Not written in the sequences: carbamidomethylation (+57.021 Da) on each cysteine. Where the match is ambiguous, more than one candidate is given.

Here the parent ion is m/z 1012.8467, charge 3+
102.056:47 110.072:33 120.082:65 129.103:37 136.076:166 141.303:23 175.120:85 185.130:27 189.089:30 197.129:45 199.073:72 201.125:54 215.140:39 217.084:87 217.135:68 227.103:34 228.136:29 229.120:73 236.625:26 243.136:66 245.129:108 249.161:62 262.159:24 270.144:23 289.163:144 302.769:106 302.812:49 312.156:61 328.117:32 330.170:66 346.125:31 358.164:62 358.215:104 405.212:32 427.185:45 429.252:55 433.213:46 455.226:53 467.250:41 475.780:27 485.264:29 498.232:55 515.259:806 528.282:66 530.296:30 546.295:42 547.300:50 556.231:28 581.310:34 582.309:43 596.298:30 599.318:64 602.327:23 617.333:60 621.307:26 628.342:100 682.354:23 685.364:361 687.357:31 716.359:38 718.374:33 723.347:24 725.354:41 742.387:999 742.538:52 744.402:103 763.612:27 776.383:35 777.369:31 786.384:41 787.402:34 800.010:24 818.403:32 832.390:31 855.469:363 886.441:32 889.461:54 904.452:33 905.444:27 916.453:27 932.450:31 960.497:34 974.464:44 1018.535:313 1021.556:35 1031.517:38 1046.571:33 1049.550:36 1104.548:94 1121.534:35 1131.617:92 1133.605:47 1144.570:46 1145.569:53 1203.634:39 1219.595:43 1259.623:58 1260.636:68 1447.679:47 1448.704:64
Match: STPFLATGESEVLDLESELYLGGLPEGGR (very strong, 99%)
Modifications: none | Elemental formula: C134H210N32O48 | Bond coverage: 17 of 28 | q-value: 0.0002 | Precursor neutral mass: 3035.518 Da | Residues whose order the peaks leave open: S1-T2, P3-F4, G8-E9, S10-V12, L13-D14, L15-E18, P25-E26
What each peak is:
* 175.12 = y1
* 289.16 = y3
* 515.26 = y5
* 628.34 = y6
* 685.36 = y7
* 742.39 = y8
* 855.47 = y9
* 1018.54 = y10
* 1131.62 = y11
* 189.09 = b2
* 433.21 = b4
* 546.30 = b5
* 617.33 = b6
* 718.37 = b7
* 904.45 = b9
* 1219.60 = b12
* 1447.68 = b14
* 498.23 = y5-NH3
* 725.35 = y8-NH3
* 528.28 = b5-H2O
* 599.32 = b6-H2O
* 886.44 = b9-H2O
* 405.21 = a4
* 185.13 = int. LA
* 199.07 = int. ES-H2O
* 201.13 = int. EV-CO
* 215.14 = int. LE-CO
* 217.08 = int. ES
* 217.14 = int. PF-CO
* 227.10 = int. PE
* 228.14 = int. LGG
* 229.12 = int. EV
* 243.14 = int. LE
* 245.13 = int. PF
* 312.16 = int. LES-H2O
* 328.12 = int. ESE-H2O
* 330.17 = int. LES
* 346.13 = int. ESE
* 358.16 = int. DLE
* 358.22 = int. PFL
* 429.25 = int. PFLA
* 530.30 = int. PFLAT
* 102.06 = imm E
* 120.08 = imm F
* 136.08 = imm Y

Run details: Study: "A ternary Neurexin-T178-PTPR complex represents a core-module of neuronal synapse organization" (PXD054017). Organisms in this study: Mus musculus and Rattus norvegicus. For digestion, trypsin was used. Fragment ions were generated by HCD.